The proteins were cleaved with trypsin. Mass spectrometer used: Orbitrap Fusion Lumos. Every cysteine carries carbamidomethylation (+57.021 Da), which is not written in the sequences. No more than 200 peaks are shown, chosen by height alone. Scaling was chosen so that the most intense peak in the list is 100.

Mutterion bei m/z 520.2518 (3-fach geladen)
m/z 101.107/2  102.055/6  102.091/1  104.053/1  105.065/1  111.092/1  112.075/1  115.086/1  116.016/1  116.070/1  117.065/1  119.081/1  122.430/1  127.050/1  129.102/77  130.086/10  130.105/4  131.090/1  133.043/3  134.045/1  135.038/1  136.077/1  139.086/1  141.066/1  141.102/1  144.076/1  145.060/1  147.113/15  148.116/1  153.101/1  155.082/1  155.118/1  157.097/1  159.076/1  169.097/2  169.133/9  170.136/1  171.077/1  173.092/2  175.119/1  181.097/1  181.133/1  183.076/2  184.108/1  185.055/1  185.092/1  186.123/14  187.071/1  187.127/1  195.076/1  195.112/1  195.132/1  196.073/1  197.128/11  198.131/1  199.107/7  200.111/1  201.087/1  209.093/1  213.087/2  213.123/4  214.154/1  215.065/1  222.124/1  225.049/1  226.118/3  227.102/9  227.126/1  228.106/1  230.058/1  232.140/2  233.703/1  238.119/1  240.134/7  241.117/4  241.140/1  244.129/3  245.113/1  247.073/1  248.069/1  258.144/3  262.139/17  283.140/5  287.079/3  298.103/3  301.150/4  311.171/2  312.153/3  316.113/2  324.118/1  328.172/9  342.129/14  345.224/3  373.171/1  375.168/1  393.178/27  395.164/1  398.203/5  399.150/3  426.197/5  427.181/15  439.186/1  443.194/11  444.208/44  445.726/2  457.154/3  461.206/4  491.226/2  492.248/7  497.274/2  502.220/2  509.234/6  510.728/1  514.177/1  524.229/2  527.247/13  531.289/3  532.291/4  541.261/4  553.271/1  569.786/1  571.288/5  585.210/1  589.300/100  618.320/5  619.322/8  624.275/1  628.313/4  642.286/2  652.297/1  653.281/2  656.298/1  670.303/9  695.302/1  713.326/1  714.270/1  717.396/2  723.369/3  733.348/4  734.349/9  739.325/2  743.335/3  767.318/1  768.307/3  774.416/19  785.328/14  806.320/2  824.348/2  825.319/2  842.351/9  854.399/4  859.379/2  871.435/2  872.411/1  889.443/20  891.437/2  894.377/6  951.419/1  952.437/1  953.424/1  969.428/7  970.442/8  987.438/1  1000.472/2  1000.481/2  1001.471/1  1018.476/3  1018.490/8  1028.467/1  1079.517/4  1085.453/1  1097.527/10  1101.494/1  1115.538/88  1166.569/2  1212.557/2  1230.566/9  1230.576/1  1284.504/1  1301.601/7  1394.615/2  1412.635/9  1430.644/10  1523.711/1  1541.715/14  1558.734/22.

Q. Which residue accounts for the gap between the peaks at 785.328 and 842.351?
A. Observed 57.023, residue mass 57.021, matched to glycine (G).

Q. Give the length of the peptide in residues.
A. It has 14 residues.

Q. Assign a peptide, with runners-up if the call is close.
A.
#1 KEADPEDGKPVMDK: 99%

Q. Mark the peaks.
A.
m/z 147.113: y1
m/z 262.139: y2
m/z 393.178: y3
m/z 492.248: y4
m/z 589.300: y5
m/z 717.396: y6
m/z 774.416: y7
m/z 889.443: y8
m/z 1018.490: y9
m/z 1115.538: y10
m/z 1230.566: y11
m/z 1301.601: y12
m/z 1430.644: y13
m/z 258.144: b2
m/z 444.208: b4
m/z 541.261: b5
m/z 670.303: b6
m/z 785.328: b7
m/z 842.351: b8
m/z 970.442: b9
m/z 1166.569: b11
m/z 1412.635: b13
m/z 129.102: y1-H2O
m/z 130.086: y1-NH3
m/z 244.129: y2-H2O
m/z 245.113: y2-NH3
m/z 375.168: y3-H2O
m/z 571.288: y5-H2O
m/z 871.435: y8-H2O
m/z 872.411: y8-NH3
m/z 1000.481: y9-H2O
m/z 1097.527: y10-H2O
m/z 1212.557: y11-H2O
m/z 240.134: b2-H2O
m/z 241.117: b2-NH3
m/z 311.171: b3-H2O
m/z 312.153: b3-NH3
m/z 426.197: b4-H2O
m/z 427.181: b4-NH3
m/z 524.229: b5-NH3
m/z 652.297: b6-H2O
m/z 653.281: b6-NH3
m/z 767.318: b7-H2O
m/z 768.307: b7-NH3
m/z 824.348: b8-H2O
m/z 825.319: b8-NH3
m/z 952.437: b9-H2O
m/z 953.424: b9-NH3
m/z 1394.615: b13-H2O
m/z 101.107: a1
m/z 1558.734: p
m/z 159.076: internal AD-CO
m/z 169.133: internal PV-CO
m/z 173.092: internal EA-CO
m/z 183.076: internal EA-H2O
m/z 185.092: internal DP-CO
m/z 186.123: internal GK
m/z 187.071: internal AD
m/z 197.128: internal PV
m/z 199.107: internal PE-CO
m/z 201.087: internal EA
m/z 209.093: internal PE-H2O
m/z 213.087: internal DP
m/z 227.102: internal PE
m/z 247.073: internal MD
m/z 298.103: internal EAD-H2O
m/z 301.150: internal DGK
m/z 316.113: internal EAD
m/z 324.118: internal DPE-H2O
m/z 342.129: internal DPE
m/z 398.203: internal DGKP
m/z 399.150: internal PEDG
m/z 443.194: internal PVMD
m/z 457.154: internal DPED
m/z 527.247: internal PEDGK
m/z 102.055: immonium E
m/z 104.053: immonium M
m/z 130.105: y1-H2O iso1
m/z 131.090: y1-NH3 iso1
m/z 148.116: y1 iso1
m/z 170.136: internal PV-CO iso1
m/z 187.127: internal GK iso1
m/z 198.131: internal PV iso1
m/z 200.111: internal PE-CO iso1
m/z 228.106: internal PE iso1
m/z 241.140: b2-H2O iso1

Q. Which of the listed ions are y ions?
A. y1, y2, y3, y4, y5, y6, y7, y8, y9, y10, y11, y12 and y13.

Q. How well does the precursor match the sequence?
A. Calculated m/z 520.2521 implies an error of -0.6 ppm.

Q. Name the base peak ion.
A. The peak at m/z 589.300 is the ion y5, which here means the last 5 residues (PVMDK), charge 1+.

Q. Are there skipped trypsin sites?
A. 1, C-terminal to K1.